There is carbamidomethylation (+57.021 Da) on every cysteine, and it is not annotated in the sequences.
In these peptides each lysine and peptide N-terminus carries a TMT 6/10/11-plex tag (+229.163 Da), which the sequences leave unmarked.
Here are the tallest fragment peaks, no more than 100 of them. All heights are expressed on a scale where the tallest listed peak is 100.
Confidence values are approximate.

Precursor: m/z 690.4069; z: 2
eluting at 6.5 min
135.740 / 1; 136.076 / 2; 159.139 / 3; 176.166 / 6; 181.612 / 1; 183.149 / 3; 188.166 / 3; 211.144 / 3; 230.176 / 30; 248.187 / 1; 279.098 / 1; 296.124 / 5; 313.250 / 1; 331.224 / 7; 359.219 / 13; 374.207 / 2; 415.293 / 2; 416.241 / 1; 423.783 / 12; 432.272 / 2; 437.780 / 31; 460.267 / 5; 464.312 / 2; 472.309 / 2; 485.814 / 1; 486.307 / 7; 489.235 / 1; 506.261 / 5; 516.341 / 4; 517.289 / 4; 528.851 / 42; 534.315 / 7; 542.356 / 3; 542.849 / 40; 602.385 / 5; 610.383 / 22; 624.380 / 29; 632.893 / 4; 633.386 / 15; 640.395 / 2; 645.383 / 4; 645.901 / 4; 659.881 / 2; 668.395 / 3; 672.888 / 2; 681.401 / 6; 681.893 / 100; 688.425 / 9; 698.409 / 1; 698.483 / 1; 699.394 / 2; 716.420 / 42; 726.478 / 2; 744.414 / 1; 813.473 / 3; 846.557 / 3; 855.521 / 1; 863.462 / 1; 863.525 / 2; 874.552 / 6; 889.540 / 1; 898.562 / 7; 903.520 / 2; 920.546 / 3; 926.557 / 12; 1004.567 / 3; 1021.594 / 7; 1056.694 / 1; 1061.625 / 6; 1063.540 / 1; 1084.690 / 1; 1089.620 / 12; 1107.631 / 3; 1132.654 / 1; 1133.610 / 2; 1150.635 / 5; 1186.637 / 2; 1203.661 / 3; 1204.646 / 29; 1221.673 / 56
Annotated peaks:
- y2 +YN, 296.124
- y4 +PI, 506.261
- y5 +K, 863.525
- y6 +G, 920.546
- y7 +T, 1021.594
- b1 +E, 359.219
- b2 +T, 460.267
- b3 +G, 517.289
- b4 +K, 874.552
- b4 2+, 437.780
- b5 2+ +P, 486.307
- b6 +I, 1084.690
- b6 2+, 542.849
- b7 2+ +Y, 624.380
- y2-NH3, 279.098
- y4-NH3, 489.235
- y6-NH3, 903.520
- y7-NH3, 1004.567
- a1, 331.224
- a2, 432.272
- a4, 846.557
- a6, 1056.694
- precursor-H2O 2+, 681.401
- precursor-NH3 2+, 681.893
- int. GK, 415.293
- int. TGK, 516.341
- imm. Y, 136.076
Possible peptides:
#1 ETGKPIYN (0.99)
Molecular formula: C57[13C]8H104N12[15N]2O18
Precursor error: +9.4 ppm
Intensity explained: 43%
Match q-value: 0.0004
From protein: Glycerol kinase (glpK, P0A6F4)
Position in protein: 93-100
Species: Escherichia coli
Peptide ends: one end was not made by the enzyme
Residues whose order the peaks leave open: none

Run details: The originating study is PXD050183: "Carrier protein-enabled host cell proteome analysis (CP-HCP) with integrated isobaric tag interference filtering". The sample is from Escherichia coli. Sample details: strain: DH5-alpha; material: cell lysate digest; medium: LB broth. Digestion protease: trypsin. The mass spectrometer used was Orbitrap Fusion, with HCD as the fragmentation method.